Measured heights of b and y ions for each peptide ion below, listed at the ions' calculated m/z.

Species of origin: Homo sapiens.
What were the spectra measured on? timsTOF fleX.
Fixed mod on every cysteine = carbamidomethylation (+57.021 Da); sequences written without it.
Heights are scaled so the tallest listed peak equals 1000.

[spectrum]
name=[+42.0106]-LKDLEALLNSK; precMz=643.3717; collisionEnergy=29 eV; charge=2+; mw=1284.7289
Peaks
234.145/402(y_2+) 348.188/513(y_3+) 399.224/641(b_3+)
461.272/1000(y_4+) 512.308/342(b_4+) 574.356/581(y_5+)
712.388/410(b_6+) 825.472/795(b_7+) 1052.599/214(b_9+)

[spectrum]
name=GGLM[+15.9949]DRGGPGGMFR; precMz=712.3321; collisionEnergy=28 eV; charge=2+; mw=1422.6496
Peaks
375.170/906(b_4+) 646.298/835(b_6+) 703.319/482(b_7+)
934.468/694(y_9+) 1049.495/1000(y_10+) 1249.545/706(b_13+)

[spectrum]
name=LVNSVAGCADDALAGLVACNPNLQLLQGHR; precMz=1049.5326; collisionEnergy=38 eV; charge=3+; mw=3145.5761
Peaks
414.235/723(b_4+) 513.303/495(b_5+) 584.340/653(b_6+)
723.426/733(y_6+) 801.392/1000(b_8+) 810.425/594(y_14++)
851.485/733(y_7+) 895.478/475(y_16++) 1173.603/535(y_22++)
1253.618/604(y_23++) 1286.604/99(b_13+) 1317.647/188(y_25++)
1520.775/446(y_13+)

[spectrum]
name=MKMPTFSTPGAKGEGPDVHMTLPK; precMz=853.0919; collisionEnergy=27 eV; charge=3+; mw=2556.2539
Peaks
519.276/425(y_9++) 539.757/758(b_10++) 547.787/1000(y_10++)
732.355/85(b_14++) 760.865/529(b_15++) 940.492/359(y_8+)
1037.545/242(y_9+) 1094.566/353(y_10+) 1463.702/333(b_14+)

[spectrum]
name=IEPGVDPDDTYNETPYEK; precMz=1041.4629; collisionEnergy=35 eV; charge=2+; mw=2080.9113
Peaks
496.277/589(b_5+) 536.271/419(y_4+) 611.304/403(b_6+)
637.319/524(y_5+) 1043.468/1000(y_8+) 1471.622/226(y_12+)

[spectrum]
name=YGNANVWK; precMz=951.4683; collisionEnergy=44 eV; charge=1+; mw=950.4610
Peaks
335.135/712(b_3+) 546.303/909(y_4+) 617.341/530(y_5+)
619.283/1000(b_6+) 805.363/636(b_7+)

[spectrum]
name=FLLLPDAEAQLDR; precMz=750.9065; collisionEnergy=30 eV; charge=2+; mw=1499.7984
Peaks
374.244/333(b_3+) 487.328/55(b_4+) 899.487/364(b_8+)
917.432/260(y_8+) 1014.485/1000(y_9+) 1127.569/358(y_10+)
1240.653/55(y_11+)

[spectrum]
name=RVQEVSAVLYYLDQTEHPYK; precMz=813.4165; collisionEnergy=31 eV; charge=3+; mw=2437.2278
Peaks
544.288/679(y_4+) 573.319/766(b_10++) 612.346/1000(b_5+)
673.330/321(y_5+) 728.841/864(y_11++) 774.378/580(y_6+)
869.484/519(b_8+) 963.486/617(y_16++) 982.568/580(b_9+)
1017.464/827(y_8+) 1130.548/383(y_9+) 1141.571/235(y_19++)
1145.631/123(b_10+) 1308.695/802(b_11+) 1456.674/741(y_11+)

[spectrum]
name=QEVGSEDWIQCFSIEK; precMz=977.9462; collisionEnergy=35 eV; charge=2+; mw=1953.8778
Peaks
258.108/496(b_2+) 357.177/406(b_3+) 389.239/622(y_3+)
414.198/378(b_4+) 476.271/459(y_4+) 623.340/1000(y_5+)
745.300/577(b_7+) 783.371/450(y_6+) 911.429/387(y_7+)
1024.513/297(y_8+)

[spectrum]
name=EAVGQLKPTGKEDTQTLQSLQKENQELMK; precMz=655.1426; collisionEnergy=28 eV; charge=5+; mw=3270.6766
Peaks
485.235/500(b_5+) 491.272/795(b_10++) 574.292/517(y_9++)
630.834/771(y_10++) 648.339/361(y_5+) 674.350/918(y_11++)
726.414/508(b_7+) 727.878/377(b_14++) 738.380/615(y_12++)
762.381/623(y_6+) 791.907/369(b_15++) 794.922/1000(y_13++)
845.446/459(y_14++) 891.424/434(y_7+) 909.475/394(y_15++)
959.999/402(y_16++) 1019.519/295(y_8+) 1147.578/524(y_9+)
1689.884/74(y_14+)

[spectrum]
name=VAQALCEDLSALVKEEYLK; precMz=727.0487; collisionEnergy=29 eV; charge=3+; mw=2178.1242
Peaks
299.171/823(b_3+) 370.208/389(b_4+) 483.293/485(b_5+)
546.819/303(y_9++) 590.335/278(y_10++) 643.323/429(b_6+)
646.877/258(y_11++) 768.911/338(y_13++) 809.440/45(y_6+)
848.927/1000(y_14++) 887.393/187(b_8+) 905.469/828(y_15++)
908.509/116(y_7+) 940.987/364(y_16++) 1005.017/278(y_17++)
1017.017/227(b_18++) 1021.593/96(y_8+) 1040.535/313(y_18++)
1158.546/197(b_11+) 1179.662/56(y_10+)

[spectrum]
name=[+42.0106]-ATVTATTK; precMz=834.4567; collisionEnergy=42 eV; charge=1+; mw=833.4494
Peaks
314.171/611(b_3+) 349.208/844(y_3+) 415.219/944(b_4+)
420.245/789(y_4+) 486.256/844(b_5+) 521.293/511(y_5+)
587.304/500(b_6+) 620.361/600(y_6+) 688.351/656(b_7+)
721.409/1000(y_7+)